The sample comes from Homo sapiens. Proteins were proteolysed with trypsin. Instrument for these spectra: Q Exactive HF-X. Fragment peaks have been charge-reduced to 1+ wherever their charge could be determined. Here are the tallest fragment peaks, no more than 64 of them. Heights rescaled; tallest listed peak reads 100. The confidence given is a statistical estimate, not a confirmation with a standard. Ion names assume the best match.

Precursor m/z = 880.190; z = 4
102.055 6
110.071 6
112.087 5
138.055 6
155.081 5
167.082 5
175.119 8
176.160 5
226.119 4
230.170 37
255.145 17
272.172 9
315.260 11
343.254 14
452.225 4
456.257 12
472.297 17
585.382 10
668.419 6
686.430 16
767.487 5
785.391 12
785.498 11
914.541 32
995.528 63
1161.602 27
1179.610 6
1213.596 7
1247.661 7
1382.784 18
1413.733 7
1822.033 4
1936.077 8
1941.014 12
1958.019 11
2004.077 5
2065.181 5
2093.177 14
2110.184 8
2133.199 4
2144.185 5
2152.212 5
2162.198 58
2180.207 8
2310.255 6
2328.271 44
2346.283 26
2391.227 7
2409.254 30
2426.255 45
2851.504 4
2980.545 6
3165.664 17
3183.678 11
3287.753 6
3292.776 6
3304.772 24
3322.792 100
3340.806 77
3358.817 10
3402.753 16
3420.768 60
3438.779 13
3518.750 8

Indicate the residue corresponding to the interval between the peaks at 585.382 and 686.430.
A residue mass of 101.048, that of threonine (T), matches the observed gap of 101.048.

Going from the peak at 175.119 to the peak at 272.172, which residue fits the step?
For a gap of 97.053, the match is proline (P), with residue mass 97.053.

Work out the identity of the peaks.
175.119 [y1+ +R], 272.172 [y2+ +P], 456.257 [y4+ +PS], 785.391 [y7+ +SNQ], 995.528 [y9+ +PI], 343.254 [b1+ +[TMT6plex]-I], 472.297 [b2+ +E], 585.382 [b3+ +I], 686.430 [b4+ +T], 785.498 [b5+ +V], 914.541 [b6+ +E], 1382.784 [b10+], 1822.033 [b15+], 1936.077 [b16+ +N], 255.145 [y2-NH3+], 1161.602 [y11-H3PO4+], 668.419 [b4-H2O+], 767.487 [b5-H2O+], 315.260 [a1+], 102.055 [Imm-E], 112.087 [Imm-R-NH3], 230.170 [whole tag]

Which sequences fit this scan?
[TMT6plex]-IEITVEPSQRPGTAINRS[Phospho]PS[Phospho]PISNQPSPR
Certainty: highly likely, 85%
Lower-ranked matches: anything else - less likely, 15%

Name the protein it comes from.
TGF-beta-activated kinase 1 and MAP3K7-binding protein 3 (TAB3, Q8N5C8), residues 366 to 394.

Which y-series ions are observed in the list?
y1, y2, y4, y7 and y9.